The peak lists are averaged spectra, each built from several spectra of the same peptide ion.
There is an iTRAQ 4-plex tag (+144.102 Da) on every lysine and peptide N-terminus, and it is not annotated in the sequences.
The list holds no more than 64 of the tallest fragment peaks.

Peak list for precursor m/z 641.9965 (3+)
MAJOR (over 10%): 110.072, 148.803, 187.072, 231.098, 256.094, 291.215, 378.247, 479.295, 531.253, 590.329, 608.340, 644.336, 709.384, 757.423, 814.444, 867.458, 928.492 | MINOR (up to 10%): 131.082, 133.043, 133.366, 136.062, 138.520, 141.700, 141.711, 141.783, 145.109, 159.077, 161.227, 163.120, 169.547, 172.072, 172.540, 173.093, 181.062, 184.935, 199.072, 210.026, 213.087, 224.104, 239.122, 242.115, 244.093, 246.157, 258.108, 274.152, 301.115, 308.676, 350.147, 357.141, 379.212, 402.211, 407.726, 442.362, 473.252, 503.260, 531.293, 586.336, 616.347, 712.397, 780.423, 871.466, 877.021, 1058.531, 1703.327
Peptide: EQEILGGGESATETSK (near certain, 99%)
PTMs: only the fixed ones; Molecular formula: C74[13C]6H134N20[15N]2O32; Calculated mass: 1922.9677 Da; Intensity explained: 78%; Order not shown by the fragments: none
Explained peaks:
- internal-SA-CO, 131.082
- intact tag, 145.109
- internal-SA, 159.077
- internal-GGG, 172.072
- internal-AT, 173.093
- internal-GE, 187.072
- internal-TE-H2O, 213.087
- internal-TE, 231.098
- internal-GGE, 244.093
- a1, 246.157
- internal-QE, 258.108
- b1, 274.152
- y1, 291.215
- internal-GGGE, 301.115
- y2, 378.247
- b2, 402.211
- y3, 479.295
- a3, 503.260
- b3, 531.253
- y4-H2O, 590.329
- y4, 608.340
- a4, 616.347
- b4, 644.336
- y5, 709.384
- b5, 757.423
- y6, 780.423
- b6, 814.444
- y7, 867.458
- b7, 871.466
- b8, 928.492

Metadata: Organism of origin: Plasmodium falciparum. Spectra were acquired by HCD fragmentation.